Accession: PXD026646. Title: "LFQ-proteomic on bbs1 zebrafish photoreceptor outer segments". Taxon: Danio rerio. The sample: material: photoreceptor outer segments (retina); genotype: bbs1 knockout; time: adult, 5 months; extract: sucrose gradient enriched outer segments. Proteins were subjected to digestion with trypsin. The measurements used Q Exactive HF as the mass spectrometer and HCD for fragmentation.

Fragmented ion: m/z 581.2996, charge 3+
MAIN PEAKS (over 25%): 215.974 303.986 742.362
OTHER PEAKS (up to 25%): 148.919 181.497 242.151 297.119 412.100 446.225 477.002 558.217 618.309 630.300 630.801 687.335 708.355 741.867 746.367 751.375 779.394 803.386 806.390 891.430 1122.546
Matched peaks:
708.355,y7
779.394,y8
1122.546,y11
630.300,y12++
242.151,b2
741.867,y14-H2O++
742.362,y14-NH3++
806.390,y15-NH3++
630.801,y12++ M+1
Putative peptide: LQQLHSQQASQSGTTK
Confidence: fairly high, 90%
Modified residues: none
Formula: C71H120N24O27
Precursor error: +0.9 ppm
Bonds covered: 5 of 15
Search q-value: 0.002
From protein: Prefoldin subunit 5 (pfdn5, A9JT16)
Location: 137-152
Precursor neutral mass: 1740.877 Da
Order not shown by the fragments: L1-Q2, Q3-L4, S6-Q8, S10-K16